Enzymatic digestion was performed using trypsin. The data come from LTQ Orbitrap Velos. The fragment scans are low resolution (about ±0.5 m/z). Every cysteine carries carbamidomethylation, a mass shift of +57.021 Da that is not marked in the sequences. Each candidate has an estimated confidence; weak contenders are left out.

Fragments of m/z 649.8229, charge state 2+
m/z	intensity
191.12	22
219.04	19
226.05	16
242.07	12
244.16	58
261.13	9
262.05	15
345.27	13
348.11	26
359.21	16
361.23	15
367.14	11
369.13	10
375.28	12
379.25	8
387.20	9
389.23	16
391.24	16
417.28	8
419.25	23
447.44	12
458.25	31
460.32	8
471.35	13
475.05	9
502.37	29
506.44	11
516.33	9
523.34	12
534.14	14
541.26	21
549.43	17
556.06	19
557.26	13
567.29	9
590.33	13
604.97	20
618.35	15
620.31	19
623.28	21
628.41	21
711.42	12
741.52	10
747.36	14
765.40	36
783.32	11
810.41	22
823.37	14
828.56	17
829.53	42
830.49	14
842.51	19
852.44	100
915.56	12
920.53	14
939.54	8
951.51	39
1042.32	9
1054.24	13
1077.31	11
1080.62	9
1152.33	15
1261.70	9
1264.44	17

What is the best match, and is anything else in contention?
AFEVSFQEVDK, probability 0.99

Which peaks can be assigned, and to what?
a2 at 191.12, b2 at 219.04, y2-H2O at 244.16, y2 at 262.05, b3 at 348.11, y3 at 361.23, a4 at 419.25, b5-H2O at 516.33, b5 at 534.14, y5 at 618.35, y6-H2O at 747.36, y6 at 765.40, y7 at 852.44, b8-H2O at 920.53, y8 at 951.51, y9 at 1080.62

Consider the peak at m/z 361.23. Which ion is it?
m/z 361.23 is labelled y3, which refers to the last 3 residues (VDK), charge 1+.